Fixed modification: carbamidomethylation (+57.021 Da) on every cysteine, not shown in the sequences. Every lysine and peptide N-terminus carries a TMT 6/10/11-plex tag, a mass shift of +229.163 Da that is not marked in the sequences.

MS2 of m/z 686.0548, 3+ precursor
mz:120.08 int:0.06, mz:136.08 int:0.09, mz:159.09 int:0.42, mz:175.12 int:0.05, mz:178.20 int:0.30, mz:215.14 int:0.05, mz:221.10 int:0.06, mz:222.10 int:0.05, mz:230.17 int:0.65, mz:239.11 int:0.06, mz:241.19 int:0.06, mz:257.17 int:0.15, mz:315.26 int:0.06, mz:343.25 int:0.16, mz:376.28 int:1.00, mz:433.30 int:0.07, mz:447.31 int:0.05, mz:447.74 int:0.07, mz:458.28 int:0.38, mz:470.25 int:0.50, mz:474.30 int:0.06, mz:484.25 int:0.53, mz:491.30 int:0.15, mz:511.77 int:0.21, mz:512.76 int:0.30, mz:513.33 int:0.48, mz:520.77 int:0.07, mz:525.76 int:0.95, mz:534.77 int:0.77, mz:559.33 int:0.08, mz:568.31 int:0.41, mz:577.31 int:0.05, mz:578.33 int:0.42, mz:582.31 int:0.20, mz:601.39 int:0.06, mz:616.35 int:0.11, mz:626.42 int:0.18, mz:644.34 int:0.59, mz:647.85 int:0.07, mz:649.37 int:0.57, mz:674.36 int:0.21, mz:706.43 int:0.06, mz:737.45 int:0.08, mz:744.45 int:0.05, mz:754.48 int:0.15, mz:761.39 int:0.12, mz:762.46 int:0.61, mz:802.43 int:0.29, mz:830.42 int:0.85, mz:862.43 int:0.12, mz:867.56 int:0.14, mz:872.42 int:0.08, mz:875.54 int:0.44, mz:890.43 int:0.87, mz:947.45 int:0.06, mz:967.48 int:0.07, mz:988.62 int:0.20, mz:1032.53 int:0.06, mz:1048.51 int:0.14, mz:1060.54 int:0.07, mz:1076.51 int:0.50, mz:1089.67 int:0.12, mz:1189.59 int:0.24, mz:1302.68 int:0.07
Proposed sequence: SLEDSEWLIQIHK (near certain)
Modified residues: only the fixed ones; Bond coverage: 10 of 12; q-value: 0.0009; Order not shown by the fragments: S1-E3
Identified fragments: 159.09: imm(W); 230.17: whole tag; 257.17: y2²⁺; 376.28: y1; 513.33: y2; 559.33: b3; 626.42: y3; 674.36: b4; 737.45: y4-NH3; 754.48: y4; 761.39: b5; 862.43: a6; 867.56: y5; 872.42: b6-H2O; 890.43: b6; 1048.51: a7; 1076.51: b7; 1189.59: b8; 1302.68: b9

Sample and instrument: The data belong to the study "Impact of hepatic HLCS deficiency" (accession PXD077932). The biological source of the sample is Mus musculus. Conditions of this sample: run type: fraction series; material: liver; genotype: Hlcs floxed; time: 24 h fasted; tmt mix: eGFP-injected control and iCre-injected Hlcs liver knockout; fraction: 7. Enzyme: trypsin. Recorded with HCD fragmentation (instrument: Orbitrap Fusion Lumos).